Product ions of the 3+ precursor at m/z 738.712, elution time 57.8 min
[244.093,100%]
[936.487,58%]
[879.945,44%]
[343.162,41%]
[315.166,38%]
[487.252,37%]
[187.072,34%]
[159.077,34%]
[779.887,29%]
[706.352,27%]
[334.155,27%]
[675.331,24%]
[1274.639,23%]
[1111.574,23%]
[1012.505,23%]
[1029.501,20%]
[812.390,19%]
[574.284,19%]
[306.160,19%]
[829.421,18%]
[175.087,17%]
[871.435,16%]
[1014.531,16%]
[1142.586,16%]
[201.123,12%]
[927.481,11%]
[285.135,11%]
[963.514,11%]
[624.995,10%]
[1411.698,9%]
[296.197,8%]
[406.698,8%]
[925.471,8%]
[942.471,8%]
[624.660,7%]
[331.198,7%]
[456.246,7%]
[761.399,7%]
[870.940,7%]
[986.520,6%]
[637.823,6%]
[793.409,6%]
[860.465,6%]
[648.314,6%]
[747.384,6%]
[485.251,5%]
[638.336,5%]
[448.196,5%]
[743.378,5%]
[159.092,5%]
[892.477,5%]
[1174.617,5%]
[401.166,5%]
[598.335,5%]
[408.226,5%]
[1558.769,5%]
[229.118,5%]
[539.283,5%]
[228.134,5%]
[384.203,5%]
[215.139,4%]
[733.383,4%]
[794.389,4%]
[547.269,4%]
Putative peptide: DAGVLTVFHYVSLHTSPGGEK
Confidence: 0.99
Modified residues: none
Formula: C100H152N26O31
Intensity explained: 77%
Bond coverage: 15 of 20
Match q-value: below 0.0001
Organism: Photorhabdus laumondii
Precursor neutral mass: 2213.114 Da
Interpreted peaks: 159.08 a2, 187.07 b2, 201.12 internal TV, 215.14 internal LT, 228.13 internal AGV, 244.09 b3, 285.14 internal FH, 315.17 y3-H2O, 343.16 b4, 384.20 internal VFH, 406.70 y8++, 448.20 internal FHY, 456.25 b5, 485.25 internal TVFH, 487.25 y5, 539.28 b6-H2O, 547.27 internal VFHY, 574.28 y6, 637.82 y12++, 638.34 y12++ iso1, 675.33 y7, 706.35 y13++, 761.40 b14-H2O++, 779.89 y14++, 812.39 y8, 829.42 y15++, 870.94 y16-H2O++, 871.44 y16-NH3++, 879.95 y16++, 925.47 y9, 927.48 y17-H2O++, 936.49 y17++, 1012.51 y10, 1014.53 y19++, 1111.57 y11, 1274.64 y12, 1411.70 y13, 1558.77 y14
Probably co-isolated: FWLSAGATYAFNK [z=2] - 334.16 b2, 408.23 y3, 743.38 y6, 942.47 y9, 1029.50 y10, 1142.59 y11

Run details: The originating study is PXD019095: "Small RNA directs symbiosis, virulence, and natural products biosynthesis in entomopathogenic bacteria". Source organism: Photorhabdus laumondii. Digestion was done with trypsin. The instrument was Q Exactive.